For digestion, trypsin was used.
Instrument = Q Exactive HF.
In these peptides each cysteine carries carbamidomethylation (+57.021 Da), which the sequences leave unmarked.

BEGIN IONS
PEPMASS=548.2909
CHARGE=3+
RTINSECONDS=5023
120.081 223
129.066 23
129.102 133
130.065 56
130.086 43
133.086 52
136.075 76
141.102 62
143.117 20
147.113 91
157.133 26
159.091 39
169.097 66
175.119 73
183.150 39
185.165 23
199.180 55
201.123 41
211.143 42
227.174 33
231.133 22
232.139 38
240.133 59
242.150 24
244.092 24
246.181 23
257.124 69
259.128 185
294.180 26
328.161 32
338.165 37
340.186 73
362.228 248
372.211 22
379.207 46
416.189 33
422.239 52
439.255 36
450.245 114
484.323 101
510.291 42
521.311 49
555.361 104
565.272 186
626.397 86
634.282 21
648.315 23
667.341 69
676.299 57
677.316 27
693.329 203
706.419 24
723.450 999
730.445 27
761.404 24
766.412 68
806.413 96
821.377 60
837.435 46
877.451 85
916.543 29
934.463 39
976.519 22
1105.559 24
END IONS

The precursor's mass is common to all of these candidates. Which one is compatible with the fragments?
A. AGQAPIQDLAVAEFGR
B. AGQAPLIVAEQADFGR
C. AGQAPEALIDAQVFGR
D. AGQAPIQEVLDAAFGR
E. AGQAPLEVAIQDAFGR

Choose E, AGQAPLEVAIQDAFGR. Matched fragment ions of the b and y series: 7 for A, 9 for B, 6 for C, 8 for D and 15 for E.

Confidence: confident
Labelled peaks: 120.081 [imm(F)], 693.329 [y6], 565.272 [y5], 450.245 [y4], 806.413 [y7], 877.451 [y8], 175.119 [y1], 340.186 [int. PLE], 667.341 [b7], 257.124 [b3], 766.412 [b8], 676.299 [y6-NH3], 379.207 [y3], 510.291 [int. PLEVA], 232.139 [y2], 338.165 [y6-H2O++], 439.255 [int. PLEV], 328.161 [b4], 1105.559 [y10], 129.066 [b2], 976.519 [y9]